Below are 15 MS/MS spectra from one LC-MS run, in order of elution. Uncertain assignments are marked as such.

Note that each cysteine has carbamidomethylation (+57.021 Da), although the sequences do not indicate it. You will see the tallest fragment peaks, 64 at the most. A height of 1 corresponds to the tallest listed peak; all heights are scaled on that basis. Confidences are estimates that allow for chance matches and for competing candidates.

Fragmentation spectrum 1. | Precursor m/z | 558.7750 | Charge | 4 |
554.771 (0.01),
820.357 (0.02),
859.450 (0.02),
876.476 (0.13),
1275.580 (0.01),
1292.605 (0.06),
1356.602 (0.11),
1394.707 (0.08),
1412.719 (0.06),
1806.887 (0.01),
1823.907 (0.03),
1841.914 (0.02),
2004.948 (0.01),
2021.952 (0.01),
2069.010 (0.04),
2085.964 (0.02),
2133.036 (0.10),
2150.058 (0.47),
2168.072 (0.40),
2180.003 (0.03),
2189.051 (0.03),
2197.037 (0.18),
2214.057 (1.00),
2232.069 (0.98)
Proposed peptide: KM[+15.9949]DSRGEHRQDRRERPY
Est. probability: 0.60
Fragment ions: [(820.36, "b7+"), (859.45, "y6-NH3+"), (876.48, "y6+"), (1292.61, "b11-CH4SO+"), (1356.60, "b11+"), (1394.71, "y10-H2O+"), (1412.72, "y10+"), (1823.91, "y14-H2O+"), (1841.91, "y14+"), (2085.96, "y16-H2O+"), (2232.07, "prec+")]

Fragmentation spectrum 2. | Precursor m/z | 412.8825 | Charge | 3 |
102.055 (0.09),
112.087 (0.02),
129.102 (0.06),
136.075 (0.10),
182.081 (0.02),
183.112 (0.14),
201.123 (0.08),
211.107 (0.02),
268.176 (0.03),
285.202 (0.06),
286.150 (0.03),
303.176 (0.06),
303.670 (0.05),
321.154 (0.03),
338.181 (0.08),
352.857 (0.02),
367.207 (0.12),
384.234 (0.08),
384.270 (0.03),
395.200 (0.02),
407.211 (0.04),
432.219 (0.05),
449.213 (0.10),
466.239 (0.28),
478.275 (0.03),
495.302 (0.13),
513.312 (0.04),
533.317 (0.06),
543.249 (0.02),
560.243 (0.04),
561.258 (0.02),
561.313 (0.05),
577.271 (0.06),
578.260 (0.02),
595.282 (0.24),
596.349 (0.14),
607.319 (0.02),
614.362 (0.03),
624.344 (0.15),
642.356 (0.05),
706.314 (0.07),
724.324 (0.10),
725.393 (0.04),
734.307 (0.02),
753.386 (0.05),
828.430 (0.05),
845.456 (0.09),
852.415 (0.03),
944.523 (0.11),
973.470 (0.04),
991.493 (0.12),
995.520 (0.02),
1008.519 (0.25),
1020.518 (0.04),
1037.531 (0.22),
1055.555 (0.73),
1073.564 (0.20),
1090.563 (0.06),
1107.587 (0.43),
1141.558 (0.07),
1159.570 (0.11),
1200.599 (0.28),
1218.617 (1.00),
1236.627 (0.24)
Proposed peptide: EVRKEEQRY
Est. probability: 0.99
Residues the ladder does not order: none
Fragment ions: [(102.06, "a1+"), (112.09, "imm. R-NH3"), (136.08, "imm. Y"), (182.08, "y1+"), (201.12, "a2+"), (211.11, "b2-H2O+"), (285.20, "int. RK"), (321.15, "y2-NH3+"), (338.18, "y2+"), (367.21, "b3-H2O+"), (384.27, "int. VRK"), (449.21, "y3-NH3+"), (466.24, "y3+"), (495.30, "b4-H2O+"), (513.31, "b4+"), (543.25, "int. EEQR"), (577.27, "y4-H2O+"), (578.26, "y4-NH3+"), (595.28, "y4+"), (614.36, "a5+"), (624.34, "b5-H2O+"), (642.36, "b5+"), (706.31, "y5-H2O+"), (724.32, "y5+"), (753.39, "b6-H2O+"), (852.42, "y6+"), (991.49, "y7-NH3+"), (1008.52, "y7+"), (1055.56, "b8+"), (1090.56, "y8-NH3+"), (1107.59, "y8+"), (1236.63, "prec+")]

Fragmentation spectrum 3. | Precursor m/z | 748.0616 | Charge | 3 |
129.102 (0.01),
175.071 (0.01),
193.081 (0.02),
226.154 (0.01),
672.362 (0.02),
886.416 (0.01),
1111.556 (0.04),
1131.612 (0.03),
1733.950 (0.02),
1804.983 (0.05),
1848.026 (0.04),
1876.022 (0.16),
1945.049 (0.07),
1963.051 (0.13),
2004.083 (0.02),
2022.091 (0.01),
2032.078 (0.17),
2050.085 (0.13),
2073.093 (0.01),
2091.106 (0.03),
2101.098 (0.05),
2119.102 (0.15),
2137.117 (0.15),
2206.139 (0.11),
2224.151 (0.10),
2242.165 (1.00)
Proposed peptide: HGFREGTTPKPKRAAVAASSSS
Est. probability: 0.90
Residues the ladder does not order: H1-T8, P9-K10, P11-V16
Fragment ions: [(175.07, "y2-H2O+"), (193.08, "y2+"), (226.15, "int. PK"), (886.42, "b8+"), (1111.56, "b10+"), (1131.61, "y12+"), (1733.95, "b16+"), (1804.98, "b17+"), (1848.03, "a18+"), (1876.02, "b18+"), (1945.05, "b19-H2O+"), (1963.05, "b19+"), (2022.09, "a20+"), (2032.08, "b20-H2O+"), (2050.09, "b20+"), (2119.10, "b21-H2O+"), (2137.12, "b21+"), (2242.17, "prec+")]

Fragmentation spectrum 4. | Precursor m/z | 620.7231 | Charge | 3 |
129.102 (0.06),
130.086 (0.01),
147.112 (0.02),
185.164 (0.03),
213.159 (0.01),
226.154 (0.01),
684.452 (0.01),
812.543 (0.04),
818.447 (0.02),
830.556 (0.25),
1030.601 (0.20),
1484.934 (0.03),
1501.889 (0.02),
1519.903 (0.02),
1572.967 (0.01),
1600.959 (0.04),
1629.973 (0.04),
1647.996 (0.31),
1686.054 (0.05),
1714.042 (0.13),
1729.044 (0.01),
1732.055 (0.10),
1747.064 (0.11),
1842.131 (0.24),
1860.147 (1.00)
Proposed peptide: IVYKIRAADKRSKALK
Est. probability: 0.90
Residues the ladder does not order: K4-D9, K10-A14
Fragment ions: [(129.10, "y1-H2O+"), (130.09, "y1-NH3+"), (147.11, "y1+"), (185.16, "a2+"), (213.16, "b2+"), (684.45, "y6-H2O+"), (812.54, "y7-H2O+"), (830.56, "y7+"), (1030.60, "b9+"), (1484.93, "y13+"), (1572.97, "a14+"), (1600.96, "b14+"), (1629.97, "y14-H2O+"), (1648.00, "y14+"), (1686.05, "a15+"), (1714.04, "b15+"), (1729.04, "y15-H2O+"), (1747.06, "y15+"), (1860.15, "prec+")]

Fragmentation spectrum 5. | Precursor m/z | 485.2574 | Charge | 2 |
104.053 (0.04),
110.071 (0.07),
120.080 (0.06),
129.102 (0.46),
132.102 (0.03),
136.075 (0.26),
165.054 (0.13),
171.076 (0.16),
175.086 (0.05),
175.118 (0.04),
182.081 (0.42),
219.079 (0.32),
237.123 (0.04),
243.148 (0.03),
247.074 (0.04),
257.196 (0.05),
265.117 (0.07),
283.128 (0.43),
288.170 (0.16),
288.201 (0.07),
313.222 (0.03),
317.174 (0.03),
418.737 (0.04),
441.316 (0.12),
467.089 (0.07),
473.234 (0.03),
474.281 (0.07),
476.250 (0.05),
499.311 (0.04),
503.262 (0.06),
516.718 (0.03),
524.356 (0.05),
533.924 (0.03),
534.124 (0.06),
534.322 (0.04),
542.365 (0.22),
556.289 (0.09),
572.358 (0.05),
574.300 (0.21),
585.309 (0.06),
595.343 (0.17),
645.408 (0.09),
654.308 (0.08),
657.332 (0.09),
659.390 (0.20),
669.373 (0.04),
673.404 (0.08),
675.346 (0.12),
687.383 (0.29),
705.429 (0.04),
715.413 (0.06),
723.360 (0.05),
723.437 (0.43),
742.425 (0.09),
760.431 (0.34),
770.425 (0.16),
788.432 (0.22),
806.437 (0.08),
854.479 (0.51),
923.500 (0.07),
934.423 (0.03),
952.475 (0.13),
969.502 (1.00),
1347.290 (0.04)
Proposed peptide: DMKKAITY
Est. probability: 0.99
Residues the ladder does not order: none
Fragment ions: [(104.05, "imm. M"), (136.08, "imm. Y"), (182.08, "y1+"), (219.08, "a2+"), (247.07, "b2+"), (257.20, "int. KK"), (265.12, "y2-H2O+"), (283.13, "y2+"), (313.22, "int. KAI"), (418.74, "y7-H2O++"), (441.32, "int. KKAI"), (476.25, "prec-H2O++"), (503.26, "b4+"), (556.29, "b5-H2O+"), (574.30, "b5+"), (595.34, "y5+"), (659.39, "a6+"), (669.37, "b6-H2O+"), (687.38, "b6+"), (705.43, "y6-H2O+"), (723.44, "y6+"), (760.43, "a7+"), (770.43, "b7-H2O+"), (788.43, "b7+"), (854.48, "y7+"), (969.50, "prec+")]

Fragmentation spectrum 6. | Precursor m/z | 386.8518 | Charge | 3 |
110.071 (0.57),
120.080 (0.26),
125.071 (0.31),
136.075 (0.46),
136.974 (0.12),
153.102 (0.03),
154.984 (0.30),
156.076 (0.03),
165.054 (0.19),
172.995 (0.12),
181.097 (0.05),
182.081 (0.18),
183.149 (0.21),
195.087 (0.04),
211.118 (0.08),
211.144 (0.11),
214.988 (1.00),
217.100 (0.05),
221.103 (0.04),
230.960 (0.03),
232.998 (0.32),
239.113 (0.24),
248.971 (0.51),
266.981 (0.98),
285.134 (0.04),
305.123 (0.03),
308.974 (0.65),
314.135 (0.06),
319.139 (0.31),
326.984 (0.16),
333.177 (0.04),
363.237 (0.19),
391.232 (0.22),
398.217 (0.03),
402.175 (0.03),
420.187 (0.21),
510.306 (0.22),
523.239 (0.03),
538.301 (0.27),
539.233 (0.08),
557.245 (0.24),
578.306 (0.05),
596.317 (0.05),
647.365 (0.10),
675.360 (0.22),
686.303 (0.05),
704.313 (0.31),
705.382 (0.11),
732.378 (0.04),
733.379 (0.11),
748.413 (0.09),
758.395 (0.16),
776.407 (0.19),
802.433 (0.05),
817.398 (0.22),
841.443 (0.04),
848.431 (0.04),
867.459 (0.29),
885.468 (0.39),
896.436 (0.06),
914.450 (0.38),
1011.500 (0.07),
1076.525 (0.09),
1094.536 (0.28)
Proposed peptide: M[+15.9949]PPLFHTHY
Est. probability: 0.99
Residues the ladder does not order: none
Fragment ions: [(110.07, "imm. H"), (120.08, "imm. F"), (136.08, "imm. Y"), (181.10, "b2-CH4SO+"), (182.08, "y1+"), (217.10, "a2+"), (319.14, "y2+"), (391.23, "b4-CH4SO+"), (398.22, "int. LFH"), (402.18, "y3-H2O+"), (420.19, "y3+"), (523.24, "int. FHTH"), (538.30, "b5-CH4SO+"), (539.23, "y4-H2O+"), (557.25, "y4+"), (596.32, "int. PLFHT"), (675.36, "b6-CH4SO+"), (686.30, "y5-H2O+"), (704.31, "y5+"), (733.38, "int. PLFHTH"), (776.41, "b7-CH4SO+"), (817.40, "y6+"), (896.44, "y7-H2O+"), (914.45, "y7+"), (1011.50, "y8+")]

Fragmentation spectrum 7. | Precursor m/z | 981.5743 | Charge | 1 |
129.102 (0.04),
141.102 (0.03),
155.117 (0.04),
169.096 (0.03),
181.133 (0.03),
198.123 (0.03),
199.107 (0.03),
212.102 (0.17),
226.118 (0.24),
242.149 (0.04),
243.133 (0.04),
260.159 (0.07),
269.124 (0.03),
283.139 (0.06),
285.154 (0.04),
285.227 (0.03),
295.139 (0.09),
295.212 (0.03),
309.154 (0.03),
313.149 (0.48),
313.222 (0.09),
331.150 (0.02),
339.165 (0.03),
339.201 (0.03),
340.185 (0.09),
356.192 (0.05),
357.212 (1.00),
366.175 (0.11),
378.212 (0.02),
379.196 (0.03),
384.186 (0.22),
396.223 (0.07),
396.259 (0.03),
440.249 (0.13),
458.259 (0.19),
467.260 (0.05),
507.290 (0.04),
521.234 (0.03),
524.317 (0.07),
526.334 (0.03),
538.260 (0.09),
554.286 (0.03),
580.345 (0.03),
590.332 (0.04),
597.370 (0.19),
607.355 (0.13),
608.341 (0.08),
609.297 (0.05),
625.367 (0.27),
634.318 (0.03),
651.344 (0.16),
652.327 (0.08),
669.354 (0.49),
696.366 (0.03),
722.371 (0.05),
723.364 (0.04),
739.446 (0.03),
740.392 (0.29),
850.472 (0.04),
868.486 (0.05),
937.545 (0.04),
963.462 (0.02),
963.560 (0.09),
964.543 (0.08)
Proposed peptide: KIAPNTPQL
Est. probability: 0.99
Residues the ladder does not order: K1-I2, P4-N5
Fragment ions: [(141.10, "int. AP-CO"), (169.10, "int. AP"), (198.12, "int. PQ-CO"), (199.11, "int. TP"), (212.10, "int. PN"), (226.12, "int. PQ"), (242.15, "y2-H2O+"), (260.16, "y2+"), (283.14, "int. APN"), (285.23, "a3+"), (295.14, "int. PNT-H2O"), (313.15, "int. PNT"), (313.22, "b3+"), (339.20, "y3-H2O+"), (357.21, "y3+"), (384.19, "int. APNT"), (396.22, "int. IAPN"), (440.25, "y4-H2O+"), (458.26, "y4+"), (507.29, "b5-NH3+"), (524.32, "b5+"), (538.26, "int. PNTPQ"), (554.29, "y5-H2O+"), (597.37, "a6+"), (607.36, "b6-H2O+"), (608.34, "b6-NH3+"), (625.37, "b6+"), (651.34, "y6-H2O+"), (652.33, "y6-NH3+"), (669.35, "y6+"), (723.36, "y7-NH3+"), (740.39, "y7+"), (850.47, "b8+"), (963.56, "prec-H2O+"), (964.54, "prec-NH3+")]

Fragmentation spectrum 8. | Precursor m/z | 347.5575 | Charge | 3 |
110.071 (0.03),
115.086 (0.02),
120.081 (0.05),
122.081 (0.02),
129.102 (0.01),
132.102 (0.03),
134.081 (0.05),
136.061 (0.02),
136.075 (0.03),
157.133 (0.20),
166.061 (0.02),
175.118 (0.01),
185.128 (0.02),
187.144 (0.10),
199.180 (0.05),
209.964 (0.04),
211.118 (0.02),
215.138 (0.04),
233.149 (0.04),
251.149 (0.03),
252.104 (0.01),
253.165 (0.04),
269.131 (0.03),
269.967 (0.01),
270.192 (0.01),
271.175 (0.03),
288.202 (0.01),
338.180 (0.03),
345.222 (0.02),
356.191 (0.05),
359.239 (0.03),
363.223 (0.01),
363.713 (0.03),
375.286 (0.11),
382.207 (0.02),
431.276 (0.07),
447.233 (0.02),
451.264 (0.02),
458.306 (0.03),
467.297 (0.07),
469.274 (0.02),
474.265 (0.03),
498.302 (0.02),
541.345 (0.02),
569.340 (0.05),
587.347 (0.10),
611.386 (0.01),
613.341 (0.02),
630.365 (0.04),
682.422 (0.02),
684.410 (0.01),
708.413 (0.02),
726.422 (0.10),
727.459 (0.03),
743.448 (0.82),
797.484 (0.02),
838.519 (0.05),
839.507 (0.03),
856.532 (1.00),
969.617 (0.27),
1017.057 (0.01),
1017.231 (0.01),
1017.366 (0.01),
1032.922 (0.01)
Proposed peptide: ALLREVARL
Est. probability: 0.99
Residues the ladder does not order: none
Fragment ions: [(132.10, "y1+"), (157.13, "a2+"), (185.13, "b2+"), (270.19, "y2-H2O+"), (271.18, "y2-NH3+"), (288.20, "y2+"), (359.24, "y3+"), (363.22, "y6-H2O++"), (363.71, "y6-NH3++"), (458.31, "y4+"), (498.30, "int. LREV"), (569.34, "y5-H2O+"), (587.35, "y5+"), (682.42, "b6+"), (726.42, "y6-NH3+"), (743.45, "y6+"), (838.52, "y7-H2O+"), (839.51, "y7-NH3+"), (856.53, "y7+"), (969.62, "y8+")]

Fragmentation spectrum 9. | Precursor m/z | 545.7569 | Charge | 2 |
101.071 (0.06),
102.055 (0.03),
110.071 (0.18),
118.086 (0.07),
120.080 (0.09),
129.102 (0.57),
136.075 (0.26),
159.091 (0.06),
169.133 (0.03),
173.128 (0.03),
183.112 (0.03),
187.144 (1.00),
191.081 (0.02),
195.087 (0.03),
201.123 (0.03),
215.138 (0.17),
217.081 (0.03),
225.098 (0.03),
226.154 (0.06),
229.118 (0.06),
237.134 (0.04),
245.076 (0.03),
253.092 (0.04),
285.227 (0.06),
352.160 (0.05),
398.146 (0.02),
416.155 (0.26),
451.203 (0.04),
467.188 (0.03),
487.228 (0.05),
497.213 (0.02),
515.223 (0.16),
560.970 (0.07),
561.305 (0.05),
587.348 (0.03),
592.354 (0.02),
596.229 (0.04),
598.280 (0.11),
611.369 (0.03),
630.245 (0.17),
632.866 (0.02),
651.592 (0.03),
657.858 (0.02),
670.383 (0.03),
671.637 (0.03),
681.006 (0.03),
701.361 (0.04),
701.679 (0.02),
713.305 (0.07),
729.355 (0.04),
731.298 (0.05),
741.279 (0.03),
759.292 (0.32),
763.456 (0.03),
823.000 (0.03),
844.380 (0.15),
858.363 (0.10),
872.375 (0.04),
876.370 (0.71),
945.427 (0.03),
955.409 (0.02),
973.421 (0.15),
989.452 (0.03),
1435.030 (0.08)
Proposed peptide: TLYDHVDEV
Est. probability: 0.99
Residues the ladder does not order: H5-V6
Fragment ions: [(102.06, "imm. E"), (110.07, "imm. H"), (118.09, "y1+"), (136.08, "imm. Y"), (187.14, "a2+"), (215.14, "b2+"), (217.08, "int. DE-CO"), (225.10, "int. DH-CO"), (229.12, "y2-H2O+"), (237.13, "int. HV"), (245.08, "int. DE"), (253.09, "int. DH"), (352.16, "int. DHV"), (416.16, "int. YDH"), (467.19, "int. DHVD"), (515.22, "int. YDHV"), (598.28, "y5+"), (701.36, "a6+"), (713.31, "y6+"), (729.36, "b6+"), (844.38, "b7+"), (858.36, "y7-H2O+"), (876.37, "y7+"), (945.43, "a8+"), (955.41, "b8-H2O+"), (973.42, "b8+"), (989.45, "y8+")]

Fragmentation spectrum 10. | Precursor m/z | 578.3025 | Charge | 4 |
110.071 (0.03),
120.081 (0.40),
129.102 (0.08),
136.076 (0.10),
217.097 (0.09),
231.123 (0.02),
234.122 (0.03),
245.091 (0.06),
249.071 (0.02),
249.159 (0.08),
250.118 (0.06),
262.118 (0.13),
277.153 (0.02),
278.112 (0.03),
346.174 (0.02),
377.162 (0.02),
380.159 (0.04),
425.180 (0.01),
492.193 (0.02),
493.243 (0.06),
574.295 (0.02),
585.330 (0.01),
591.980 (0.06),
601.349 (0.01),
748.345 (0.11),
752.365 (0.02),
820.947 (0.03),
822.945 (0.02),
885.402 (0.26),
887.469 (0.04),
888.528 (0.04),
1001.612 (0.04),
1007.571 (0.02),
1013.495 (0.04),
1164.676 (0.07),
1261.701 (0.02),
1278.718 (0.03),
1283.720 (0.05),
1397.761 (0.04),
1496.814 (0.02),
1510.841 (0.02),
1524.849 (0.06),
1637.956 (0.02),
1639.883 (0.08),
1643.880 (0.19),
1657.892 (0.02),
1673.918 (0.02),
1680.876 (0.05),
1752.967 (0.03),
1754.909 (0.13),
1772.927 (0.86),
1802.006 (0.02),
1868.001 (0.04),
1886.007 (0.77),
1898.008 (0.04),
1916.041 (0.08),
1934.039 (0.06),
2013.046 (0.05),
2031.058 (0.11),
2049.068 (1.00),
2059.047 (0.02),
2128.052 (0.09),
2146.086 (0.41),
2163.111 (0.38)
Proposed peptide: FNYIEFTRILKHGAKDKDD
Est. probability: 0.99
Residues the ladder does not order: T7-L10, G13-K15
Fragment ions: [(110.07, "imm. H"), (120.08, "imm. F"), (136.08, "imm. Y"), (234.12, "a2+"), (245.09, "b2-NH3+"), (249.07, "y2+"), (249.16, "int. YI-CO"), (250.12, "y7+++"), (262.12, "b2+"), (277.15, "int. YI"), (278.11, "int. NY"), (377.16, "y3+"), (425.18, "b3+"), (492.19, "y4+"), (748.35, "y7+"), (885.40, "y8+"), (1013.50, "y9+"), (1496.81, "y13+"), (1643.88, "y14+"), (1754.91, "y15-H2O+"), (1772.93, "y15+"), (1868.00, "y16-H2O+"), (1886.01, "y16+"), (2031.06, "y17-H2O+"), (2049.07, "y17+"), (2146.09, "y18-NH3+"), (2163.11, "y18+")]

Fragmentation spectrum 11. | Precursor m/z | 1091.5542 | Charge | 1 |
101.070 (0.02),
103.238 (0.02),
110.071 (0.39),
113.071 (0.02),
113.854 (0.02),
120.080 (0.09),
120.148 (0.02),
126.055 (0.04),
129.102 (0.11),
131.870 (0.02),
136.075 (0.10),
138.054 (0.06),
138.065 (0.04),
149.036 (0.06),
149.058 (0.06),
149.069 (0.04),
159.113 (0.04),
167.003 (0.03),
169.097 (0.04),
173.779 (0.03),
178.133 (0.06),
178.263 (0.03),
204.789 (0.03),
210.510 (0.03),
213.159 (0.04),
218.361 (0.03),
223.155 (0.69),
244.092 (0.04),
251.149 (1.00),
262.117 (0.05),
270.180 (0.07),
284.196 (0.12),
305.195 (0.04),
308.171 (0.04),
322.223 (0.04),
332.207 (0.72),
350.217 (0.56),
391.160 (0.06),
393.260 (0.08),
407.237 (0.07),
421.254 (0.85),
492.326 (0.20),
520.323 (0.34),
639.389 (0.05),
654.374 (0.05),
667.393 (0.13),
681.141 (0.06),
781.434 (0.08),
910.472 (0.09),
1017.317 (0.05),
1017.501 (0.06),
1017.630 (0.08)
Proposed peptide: HLVAVFNEY
Est. probability: 0.99
Residues the ladder does not order: H1-L2
Fragment ions: [(110.07, "imm. H"), (120.08, "imm. F"), (136.08, "imm. Y"), (213.16, "int. LV"), (223.16, "a2+"), (244.09, "int. NE"), (251.15, "b2+"), (262.12, "int. FN"), (270.18, "int. VAV"), (284.20, "int. LVA"), (322.22, "a3+"), (350.22, "b3+"), (391.16, "int. FNE"), (393.26, "a4+"), (421.25, "b4+"), (492.33, "a5+"), (520.32, "b5+"), (667.39, "b6+"), (781.43, "b7+"), (910.47, "b8+")]

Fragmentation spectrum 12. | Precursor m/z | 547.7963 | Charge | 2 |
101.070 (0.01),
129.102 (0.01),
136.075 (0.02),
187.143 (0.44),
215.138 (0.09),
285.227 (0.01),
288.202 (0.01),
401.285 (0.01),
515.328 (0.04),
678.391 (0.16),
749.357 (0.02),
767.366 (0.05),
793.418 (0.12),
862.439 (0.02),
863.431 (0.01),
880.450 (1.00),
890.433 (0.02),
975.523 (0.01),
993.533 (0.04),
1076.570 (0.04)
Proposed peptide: TLSEVNRYL
Est. probability: 0.90
Residues the ladder does not order: E4-L9
Fragment ions: [(136.08, "imm. Y"), (187.14, "a2+"), (215.14, "b2+"), (793.42, "y6+"), (862.44, "y7-H2O+"), (863.43, "y7-NH3+"), (880.45, "y7+"), (975.52, "y8-H2O+"), (993.53, "y8+")]

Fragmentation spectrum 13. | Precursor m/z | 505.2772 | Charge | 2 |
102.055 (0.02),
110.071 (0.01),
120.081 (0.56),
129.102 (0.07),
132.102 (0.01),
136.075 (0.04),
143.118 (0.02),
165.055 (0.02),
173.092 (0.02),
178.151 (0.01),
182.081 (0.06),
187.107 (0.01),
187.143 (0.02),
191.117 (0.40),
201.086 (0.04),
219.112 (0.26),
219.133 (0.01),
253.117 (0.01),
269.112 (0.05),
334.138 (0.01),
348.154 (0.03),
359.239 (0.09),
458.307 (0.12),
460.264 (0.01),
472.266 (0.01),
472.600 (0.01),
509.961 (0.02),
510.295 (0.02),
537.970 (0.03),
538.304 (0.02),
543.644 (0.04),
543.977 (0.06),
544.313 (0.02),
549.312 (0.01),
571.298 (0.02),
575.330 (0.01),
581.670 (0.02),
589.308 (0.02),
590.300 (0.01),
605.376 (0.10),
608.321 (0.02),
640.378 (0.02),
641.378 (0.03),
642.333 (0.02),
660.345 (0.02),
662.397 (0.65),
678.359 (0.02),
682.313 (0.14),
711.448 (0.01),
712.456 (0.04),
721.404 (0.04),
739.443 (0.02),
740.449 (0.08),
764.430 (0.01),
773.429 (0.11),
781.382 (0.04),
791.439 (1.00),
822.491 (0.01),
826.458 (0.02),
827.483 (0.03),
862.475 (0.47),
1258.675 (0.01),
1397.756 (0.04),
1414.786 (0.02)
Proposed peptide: FAEGFVRAL
Est. probability: 0.99
Residues the ladder does not order: R7-A8
Fragment ions: [(102.06, "imm. E"), (120.08, "imm. F"), (132.10, "y1+"), (173.09, "int. AE-CO"), (191.12, "a2+"), (201.09, "int. AE"), (219.11, "b2+"), (334.14, "int. EGF"), (348.15, "b3+"), (359.24, "y3+"), (458.31, "y4+"), (460.26, "int. GFVR"), (605.38, "y5+"), (662.40, "y6+"), (773.43, "y7-H2O+"), (791.44, "y7+"), (862.48, "y8+")]

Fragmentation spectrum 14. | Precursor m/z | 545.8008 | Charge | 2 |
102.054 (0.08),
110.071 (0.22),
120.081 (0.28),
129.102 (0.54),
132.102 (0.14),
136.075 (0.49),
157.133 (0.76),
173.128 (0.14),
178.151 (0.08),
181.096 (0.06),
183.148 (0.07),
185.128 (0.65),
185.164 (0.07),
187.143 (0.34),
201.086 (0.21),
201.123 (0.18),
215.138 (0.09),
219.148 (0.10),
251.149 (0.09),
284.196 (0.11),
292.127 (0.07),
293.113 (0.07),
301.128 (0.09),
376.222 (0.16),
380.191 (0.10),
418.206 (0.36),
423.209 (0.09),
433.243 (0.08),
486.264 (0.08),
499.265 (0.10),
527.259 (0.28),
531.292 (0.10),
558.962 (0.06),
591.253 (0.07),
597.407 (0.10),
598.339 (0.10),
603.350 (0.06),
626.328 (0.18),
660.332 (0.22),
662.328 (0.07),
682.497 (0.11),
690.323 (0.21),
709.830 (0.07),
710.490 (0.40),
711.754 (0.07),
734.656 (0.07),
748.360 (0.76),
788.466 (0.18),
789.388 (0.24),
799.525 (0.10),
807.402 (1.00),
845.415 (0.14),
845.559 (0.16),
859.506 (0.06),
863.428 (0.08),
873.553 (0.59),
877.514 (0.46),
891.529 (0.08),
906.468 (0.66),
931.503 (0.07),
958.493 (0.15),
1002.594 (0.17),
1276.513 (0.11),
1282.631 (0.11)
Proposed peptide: ALVFELHYV
Est. probability: 0.99
Residues the ladder does not order: A1-L2, H7-V9
Fragment ions: [(102.05, "imm. E"), (110.07, "imm. H"), (120.08, "imm. F"), (136.08, "imm. Y"), (157.13, "a2+"), (185.13, "b2+"), (284.20, "b3+"), (380.19, "int. ELH"), (418.21, "y3+"), (527.26, "int. FELH"), (531.29, "y4+"), (660.33, "y5+"), (789.39, "y6-H2O+"), (807.40, "y6+"), (906.47, "y7+")]

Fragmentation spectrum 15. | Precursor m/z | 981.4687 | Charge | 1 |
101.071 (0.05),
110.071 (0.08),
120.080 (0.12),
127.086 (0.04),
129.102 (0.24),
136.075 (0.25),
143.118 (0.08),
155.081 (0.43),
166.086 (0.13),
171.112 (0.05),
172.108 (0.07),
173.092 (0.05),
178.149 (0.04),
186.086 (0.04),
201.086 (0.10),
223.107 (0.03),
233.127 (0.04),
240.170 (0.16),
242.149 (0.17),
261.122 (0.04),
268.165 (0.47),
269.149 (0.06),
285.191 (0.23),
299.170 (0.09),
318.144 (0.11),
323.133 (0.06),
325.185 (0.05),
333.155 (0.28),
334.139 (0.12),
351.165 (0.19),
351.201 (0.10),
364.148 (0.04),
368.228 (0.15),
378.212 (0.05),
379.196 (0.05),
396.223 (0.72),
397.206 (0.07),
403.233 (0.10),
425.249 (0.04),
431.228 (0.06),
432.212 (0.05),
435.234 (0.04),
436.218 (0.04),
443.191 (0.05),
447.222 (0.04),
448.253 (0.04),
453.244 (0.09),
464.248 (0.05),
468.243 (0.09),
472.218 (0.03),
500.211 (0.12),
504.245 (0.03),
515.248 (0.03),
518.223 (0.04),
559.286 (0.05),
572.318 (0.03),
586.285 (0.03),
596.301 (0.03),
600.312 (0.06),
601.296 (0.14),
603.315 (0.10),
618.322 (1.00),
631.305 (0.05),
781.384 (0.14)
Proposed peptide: EAYPGLQGF
Est. probability: 0.99
Residues the ladder does not order: E1-A2, P4-G5
Fragment ions: [(101.07, "imm. Q"), (120.08, "imm. F"), (136.08, "imm. Y"), (166.09, "y1+"), (173.09, "a2+"), (201.09, "b2+"), (223.11, "y2+"), (268.17, "int. PGL"), (299.17, "int. GLQ"), (318.14, "int. YPG"), (333.16, "y3-H2O+"), (351.17, "y3+"), (364.15, "b3+"), (396.22, "int. PGLQ"), (431.23, "int. YPGL"), (443.19, "b4-H2O+"), (447.22, "y4-NH3+"), (453.24, "int. PGLQG"), (464.25, "y4+"), (500.21, "b5-H2O+"), (504.25, "y5-NH3+"), (518.22, "b5+"), (601.30, "y6-NH3+"), (603.32, "a6+"), (618.32, "y6+"), (631.31, "b6+"), (781.38, "y7+")]

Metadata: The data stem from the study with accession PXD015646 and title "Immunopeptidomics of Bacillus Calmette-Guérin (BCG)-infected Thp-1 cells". Recorded for this sample: organism: Homo sapiens infected with Mycobacterium bovis BCG; strain: THP-1; material: macrophage-like cells (PMA-differentiated); treatment: infection with BCG-GFP; extract: HLA class I-bound peptides (W6/32 immunoprecipitation); fraction: pooled even HPLC fractions. No enzymatic digestion preceded the measurement of these peptides. The experiment used Orbitrap Fusion Lumos as its mass spectrometer.